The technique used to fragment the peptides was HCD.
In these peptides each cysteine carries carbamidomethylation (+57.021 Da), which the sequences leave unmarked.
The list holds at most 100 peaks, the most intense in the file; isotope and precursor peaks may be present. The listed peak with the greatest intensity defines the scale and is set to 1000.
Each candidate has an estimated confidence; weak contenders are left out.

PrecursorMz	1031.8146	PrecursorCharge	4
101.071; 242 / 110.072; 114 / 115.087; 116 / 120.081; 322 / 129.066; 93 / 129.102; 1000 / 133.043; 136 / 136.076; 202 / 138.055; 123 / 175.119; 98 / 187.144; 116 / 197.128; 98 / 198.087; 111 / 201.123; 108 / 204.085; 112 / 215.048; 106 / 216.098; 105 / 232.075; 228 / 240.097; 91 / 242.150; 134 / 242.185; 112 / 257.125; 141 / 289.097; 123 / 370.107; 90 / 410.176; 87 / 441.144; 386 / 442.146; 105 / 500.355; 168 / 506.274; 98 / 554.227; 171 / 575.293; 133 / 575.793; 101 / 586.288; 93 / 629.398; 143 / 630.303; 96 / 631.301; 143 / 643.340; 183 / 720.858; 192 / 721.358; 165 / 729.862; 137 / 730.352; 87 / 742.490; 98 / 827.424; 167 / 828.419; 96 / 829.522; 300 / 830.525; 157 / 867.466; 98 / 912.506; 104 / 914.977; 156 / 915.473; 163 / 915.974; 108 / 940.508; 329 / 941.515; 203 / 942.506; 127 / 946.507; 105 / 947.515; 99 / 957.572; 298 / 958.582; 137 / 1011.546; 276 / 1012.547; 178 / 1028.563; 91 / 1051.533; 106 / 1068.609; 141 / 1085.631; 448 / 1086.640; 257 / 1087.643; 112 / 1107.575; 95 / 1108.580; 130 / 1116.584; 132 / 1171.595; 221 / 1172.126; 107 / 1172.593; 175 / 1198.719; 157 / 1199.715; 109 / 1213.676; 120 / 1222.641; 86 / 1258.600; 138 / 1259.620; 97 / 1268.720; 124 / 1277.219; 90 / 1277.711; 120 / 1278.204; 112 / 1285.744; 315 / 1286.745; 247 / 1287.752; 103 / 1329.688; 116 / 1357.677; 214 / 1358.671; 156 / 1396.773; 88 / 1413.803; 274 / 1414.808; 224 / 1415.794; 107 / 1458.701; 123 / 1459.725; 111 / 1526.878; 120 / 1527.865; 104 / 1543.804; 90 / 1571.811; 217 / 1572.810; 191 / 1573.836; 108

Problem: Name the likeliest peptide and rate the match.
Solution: ACGVSRPVIACSVTIKEGSQLKQQIQSIQQSIERLLV
Certainty: 99%

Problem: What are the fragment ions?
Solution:
y9+: 1085.63
b9+: 940.51
y11+: 1285.74
y7+: 829.52
y8+: 957.57
b10+: 1011.55
y12+: 1413.80
y9+ isotope: 1086.64
y11+ isotope: 1286.75
imm Q: 101.07
b2+: 232.08
y12+ isotope: 1414.81
b15+: 1571.81
b13+: 1357.68
b9+ isotope: 941.52
b14-H2O++: 720.86
b15+ isotope: 1572.81
b10+ isotope: 1012.55
y4+: 500.36
b8+: 827.42
b14-H2O++ isotope: 721.36
b17++ isotope: 915.47
y10+: 1198.72
y7+ isotope: 830.53
b17++: 914.98
b13+ isotope: 1358.67
y5+: 629.40
b6+: 631.30
y9-NH3+: 1068.61
internal QQ: 257.13
b12+: 1258.60
y8+ isotope: 958.58
b14++: 729.86
imm C(cam): 133.04
internal QL: 242.15
y11-NH3+: 1268.72
b14+: 1458.70
b3+: 289.10
y13+: 1526.88
y22++ isotope: 1277.71
y22++ 2nd isotope: 1278.20
internal IK: 242.19
y9+ 2nd isotope: 1087.64
internal SQ-H2O: 198.09
y10+ isotope: 1199.72
b17++ 2nd isotope: 915.97
internal VT: 201.12
internal SQ: 216.10
a9+: 912.51
y11+ 2nd isotope: 1287.75
internal PV: 197.13
b10++: 506.27
y6+: 742.49
b21++: 1107.58
b11++: 586.29
y22++: 1277.22
a15+: 1543.80
y12-NH3+: 1396.77